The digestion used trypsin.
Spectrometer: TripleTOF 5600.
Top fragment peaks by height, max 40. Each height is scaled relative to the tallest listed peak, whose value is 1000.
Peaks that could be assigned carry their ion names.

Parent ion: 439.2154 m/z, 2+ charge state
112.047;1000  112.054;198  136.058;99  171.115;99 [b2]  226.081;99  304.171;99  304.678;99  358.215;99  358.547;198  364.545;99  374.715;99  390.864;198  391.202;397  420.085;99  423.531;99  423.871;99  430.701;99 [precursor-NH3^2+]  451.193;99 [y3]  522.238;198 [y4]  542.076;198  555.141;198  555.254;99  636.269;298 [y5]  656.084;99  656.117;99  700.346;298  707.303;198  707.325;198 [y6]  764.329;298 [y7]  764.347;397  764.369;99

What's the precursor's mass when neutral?
A neutral mass of 876.416 Da follows from (m/z − 1.00728) × 2.

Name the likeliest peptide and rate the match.
LGANAM(+15.99)ER
Assignment confidence: 99%
Not ruled out: none found